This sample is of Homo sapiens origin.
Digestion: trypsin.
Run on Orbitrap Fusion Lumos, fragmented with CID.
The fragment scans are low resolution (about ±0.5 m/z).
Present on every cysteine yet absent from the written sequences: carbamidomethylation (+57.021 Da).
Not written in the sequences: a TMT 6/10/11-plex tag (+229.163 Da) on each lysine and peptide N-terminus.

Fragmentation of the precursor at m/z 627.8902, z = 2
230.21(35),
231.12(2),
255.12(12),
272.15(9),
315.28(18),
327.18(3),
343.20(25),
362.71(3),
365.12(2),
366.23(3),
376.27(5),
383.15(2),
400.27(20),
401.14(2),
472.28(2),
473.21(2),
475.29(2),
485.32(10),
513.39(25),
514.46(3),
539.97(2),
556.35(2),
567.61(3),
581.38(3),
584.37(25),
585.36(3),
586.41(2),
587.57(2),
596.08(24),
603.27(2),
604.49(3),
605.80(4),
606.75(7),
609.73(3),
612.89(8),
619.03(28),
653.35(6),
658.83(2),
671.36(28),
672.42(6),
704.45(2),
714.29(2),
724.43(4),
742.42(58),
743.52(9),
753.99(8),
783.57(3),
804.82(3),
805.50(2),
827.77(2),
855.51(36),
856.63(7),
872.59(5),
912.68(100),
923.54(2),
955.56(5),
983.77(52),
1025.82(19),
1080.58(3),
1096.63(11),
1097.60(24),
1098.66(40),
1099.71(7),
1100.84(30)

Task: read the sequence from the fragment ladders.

The precursor at m/z 627.8902 with charge 2+ has a neutral mass of 1253.766 Da.

y-ion series, C-terminus onward, starting at 19.018 (water plus a proton):
y2 272.15: +253.13 = perhaps P + R (order unknown)
y(n) 671.36: +399.21 = a stretch of undetermined residues
y(n) 742.42: +71.06 = A
y(n) 855.51: +113.09 = L/I
y(n) 912.68: +57.17 = G
Spacing between the final y ion and MH+: 342.09 = L/I with the terminal +229.16

b series, read from the N-terminus, beginning at a proton (1.007):
b1 343.20: +342.19 = L/I with the terminal +229.16
b(n) 983.77: +640.57 = a stretch of undetermined residues
b(n) 1080.58: +96.81 = P
(MH+ - H2O) less the final b ion: 156.18 = R

Reading, N- to C-terminus: LGLA<399.21>PR (unresolved stretches are given as masses). I and L are not distinguished.

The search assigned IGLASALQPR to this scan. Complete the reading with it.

The gap of 399.21 is SALQ, calculated 399.212.
The peptide's calculated mass is 1253.766 Da.

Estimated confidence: 0.99
What each peak is: 255.12 (y(2)-NH3) | 272.15 (y(2)) | 315.28 (a(1)) | 343.20 (b(1)) | 383.15 (y(3)-NH3) | 400.27 (y(3) or b(2)) | 485.32 (a(3)) | 513.39 (b(3) or y(4)) | 556.35 (a(4)) | 584.37 (y(5) or b(4)) | 619.03 (precursor-H2O++) | 671.36 (y(6)) | 672.42 (y(6) isotope) | 742.42 (y(7)) | 743.52 (y(7) isotope) | 855.51 (y(8)) | 856.63 (y(8) isotope) | 912.68 (y(9)) | 955.56 (a(8)) | 983.77 (b(8)) | 1080.58 (b(9))